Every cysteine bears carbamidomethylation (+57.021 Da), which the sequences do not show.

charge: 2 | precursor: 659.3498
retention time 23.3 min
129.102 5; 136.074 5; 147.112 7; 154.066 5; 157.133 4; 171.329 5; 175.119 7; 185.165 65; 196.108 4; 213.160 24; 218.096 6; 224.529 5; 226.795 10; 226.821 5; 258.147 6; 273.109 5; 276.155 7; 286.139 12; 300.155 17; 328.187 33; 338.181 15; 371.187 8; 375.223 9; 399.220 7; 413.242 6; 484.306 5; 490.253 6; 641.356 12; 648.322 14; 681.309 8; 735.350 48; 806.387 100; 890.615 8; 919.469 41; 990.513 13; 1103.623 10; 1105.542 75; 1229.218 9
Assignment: LVDALASSADVEK [99%]
Mods: none; Error: +2.0 ppm; Intensity explained: 78%; Backbone bonds with an ion: 10 of 12; Precursor neutral mass: 1316.685 Da
Peak annotations:
y1-H2O 129.102
y1 147.112
a2 185.165
b2 213.160
y2-H2O 258.147
y2 276.155
int. VDA 286.139
int. DAL 300.155
b3 328.187
y3 375.223
b4 399.220
y4 490.253
y6 648.322
y7 735.350
y8 806.387
y9 919.469
y10 990.513
y11 1105.542

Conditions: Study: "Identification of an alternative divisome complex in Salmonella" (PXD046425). Taxonomy: Salmonella enterica subsp. enterica serovar Typhimurium str. SL1344. The sample: strain: SL1344; material: membrane protein pull-down; genotype: deletion of PBP3SAL; medium: LB pH 4.6; time: mid-exponential phase; extract: NP-40 solubilised membrane proteins. The enzyme used for digestion was trypsin. Instrument: Orbitrap Exploris 240.